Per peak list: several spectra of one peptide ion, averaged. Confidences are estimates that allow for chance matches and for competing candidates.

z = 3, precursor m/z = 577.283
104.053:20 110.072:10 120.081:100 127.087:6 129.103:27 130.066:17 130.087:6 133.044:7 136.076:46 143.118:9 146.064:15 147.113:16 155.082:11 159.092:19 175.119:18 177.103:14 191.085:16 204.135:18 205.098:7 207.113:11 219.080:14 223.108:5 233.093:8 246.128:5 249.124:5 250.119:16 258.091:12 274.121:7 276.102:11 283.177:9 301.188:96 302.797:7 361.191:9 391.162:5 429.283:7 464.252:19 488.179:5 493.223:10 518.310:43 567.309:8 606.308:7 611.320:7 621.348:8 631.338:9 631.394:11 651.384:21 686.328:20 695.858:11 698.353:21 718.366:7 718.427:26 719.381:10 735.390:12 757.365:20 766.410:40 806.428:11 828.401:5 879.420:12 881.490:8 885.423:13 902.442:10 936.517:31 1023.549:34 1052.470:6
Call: KAGAWGDAAGFSFYPGK [almost certain]
Calculated monoisotopic mass: 1728.8260 Da | Share of listed intensity explained: 47% | Backbone bonds with an ion: 10 of 16 | Order taken from the database: K1-D7
Ion assignments:
| m/z | ion |
|---|---|
| 120.081 | b(3)-18^2+ |
| 127.087 | int(PG-28) |
| 129.103 | y(1)-18 |
| 130.087 | y(1)-17 |
| 136.076 | Y immonium |
| 147.113 | y(1) |
| 155.082 | int(PG) |
| 159.092 | W immonium |
| 177.103 | int(GF-28) |
| 204.135 | y(2) |
| 205.098 | int(GF) |
| 283.177 | y(3)-18 |
| 301.188 | y(3) |
| 464.252 | y(4) |
| 611.320 | y(5) |
| 686.328 | b(7) |
| 698.353 | y(6) |
| 757.365 | b(8) |
| 828.401 | b(9) |
| 885.423 | b(10) |
| 902.442 | y(8) |

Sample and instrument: This one is from Escherichia coli. Fragmentation method: HCD.